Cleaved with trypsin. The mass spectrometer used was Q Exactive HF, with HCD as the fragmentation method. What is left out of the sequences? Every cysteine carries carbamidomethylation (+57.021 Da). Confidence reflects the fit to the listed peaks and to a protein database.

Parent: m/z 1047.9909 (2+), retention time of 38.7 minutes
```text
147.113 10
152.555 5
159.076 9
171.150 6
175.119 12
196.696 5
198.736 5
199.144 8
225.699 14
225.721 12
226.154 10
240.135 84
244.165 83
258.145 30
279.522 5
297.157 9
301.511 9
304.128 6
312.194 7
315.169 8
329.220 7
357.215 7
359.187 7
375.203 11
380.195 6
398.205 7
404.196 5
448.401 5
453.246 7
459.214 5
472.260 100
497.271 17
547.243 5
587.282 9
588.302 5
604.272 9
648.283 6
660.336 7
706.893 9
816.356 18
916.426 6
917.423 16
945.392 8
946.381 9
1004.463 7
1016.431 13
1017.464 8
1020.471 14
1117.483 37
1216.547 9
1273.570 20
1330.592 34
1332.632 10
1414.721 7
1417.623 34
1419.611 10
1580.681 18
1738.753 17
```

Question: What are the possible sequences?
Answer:
  GTVVGTYSGGVTAENDDPMPK, 0.99

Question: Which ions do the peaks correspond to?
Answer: 147.113: y1; 159.076: b2; 171.150: int(VV-CO); 199.144: int(VV); 226.154: y2-H2O; 240.135: b3-H2O; 244.165: y2; 258.145: b3; 329.220: a4; 357.215: b4; 375.203: y3; 472.260: y4; 497.271: b6-H2O; 587.282: y5; 660.336: b7-H2O; 816.356: y7; 945.392: y8; 1016.431: y9; 1117.483: y10; 1216.547: y11; 1273.570: y12; 1330.592: y13; 1417.623: y14; 1580.681: y15; 1738.753: y17

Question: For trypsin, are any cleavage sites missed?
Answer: None were missed.

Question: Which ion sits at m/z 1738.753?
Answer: The peak at m/z 1738.753 is the ion y17, which here means the last 17 residues (GTYSGGVTAENDDPMPK), charge 1+.

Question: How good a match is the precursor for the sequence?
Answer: With a calculated m/z of 1047.9861, the error comes to +4.6 ppm.